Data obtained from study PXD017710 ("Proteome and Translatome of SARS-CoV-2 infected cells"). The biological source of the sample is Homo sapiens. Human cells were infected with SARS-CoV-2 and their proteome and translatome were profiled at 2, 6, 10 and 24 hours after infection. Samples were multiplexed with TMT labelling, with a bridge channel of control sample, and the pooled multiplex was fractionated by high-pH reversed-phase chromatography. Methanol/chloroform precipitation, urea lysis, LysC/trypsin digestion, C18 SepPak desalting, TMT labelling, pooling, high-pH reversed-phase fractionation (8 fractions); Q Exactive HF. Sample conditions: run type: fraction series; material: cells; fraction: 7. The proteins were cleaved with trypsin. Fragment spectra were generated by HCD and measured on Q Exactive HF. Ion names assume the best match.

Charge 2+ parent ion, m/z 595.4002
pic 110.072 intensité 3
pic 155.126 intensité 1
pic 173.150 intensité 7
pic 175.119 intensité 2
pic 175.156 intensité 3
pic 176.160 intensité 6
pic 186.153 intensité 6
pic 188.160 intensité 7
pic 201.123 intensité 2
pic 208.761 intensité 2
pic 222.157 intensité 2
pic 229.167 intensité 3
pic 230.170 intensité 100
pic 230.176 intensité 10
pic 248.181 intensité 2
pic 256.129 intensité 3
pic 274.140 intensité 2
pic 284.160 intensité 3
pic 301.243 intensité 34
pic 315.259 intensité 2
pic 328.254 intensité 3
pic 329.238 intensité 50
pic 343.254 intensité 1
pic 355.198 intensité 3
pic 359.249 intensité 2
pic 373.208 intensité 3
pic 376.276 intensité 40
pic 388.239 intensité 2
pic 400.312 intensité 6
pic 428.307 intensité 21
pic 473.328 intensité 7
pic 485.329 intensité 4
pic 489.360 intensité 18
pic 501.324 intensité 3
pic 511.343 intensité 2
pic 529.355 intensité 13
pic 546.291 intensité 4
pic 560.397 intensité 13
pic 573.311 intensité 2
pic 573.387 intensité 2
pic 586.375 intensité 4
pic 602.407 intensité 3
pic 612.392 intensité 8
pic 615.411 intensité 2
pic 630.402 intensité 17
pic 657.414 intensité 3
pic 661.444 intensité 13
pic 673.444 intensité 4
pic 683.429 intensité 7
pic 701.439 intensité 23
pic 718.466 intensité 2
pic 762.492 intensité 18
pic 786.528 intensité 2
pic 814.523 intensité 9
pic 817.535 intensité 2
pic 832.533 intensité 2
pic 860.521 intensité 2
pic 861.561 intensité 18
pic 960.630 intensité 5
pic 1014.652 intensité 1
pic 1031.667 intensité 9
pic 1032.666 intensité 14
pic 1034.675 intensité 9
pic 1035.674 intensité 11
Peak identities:
mz,ion
376.276,y1
489.360,y2
560.397,y3
661.444,y4
762.492,y5
861.561,y6
329.238,b1
428.307,b2
529.355,b3
630.402,b4
701.439,b5
814.523,b6
359.249,y1-NH3
511.343,b3-H2O
612.392,b4-H2O
683.429,b5-H2O
301.243,a1
400.312,a2
602.407,a4
673.444,a5
786.528,a6
201.123,int VT
256.129,int TTA-H2O
274.140,int TTA
373.208,int VTTA
230.170,cleaved tag
Call: [+229.1629]-VVTTAIK[+229.1629]
Est. probability: 99%
Mods: a TMT 6/10/11-plex tag on the N-terminus and a TMT 6/10/11-plex tag on K7
Elemental formula: C49[13C]8H102N10[15N]2O14
Monoisotopic mass: 1188.7848 Da
Mass error: +0.9 ppm
Cleavages seen: 6 of 6
Protein match: Dystonin (DST, Q03001)
Protein positions: 3754-3760
Species: Homo sapiens
Neutral mass: 1188.786 Da
Residues the ladder does not order: none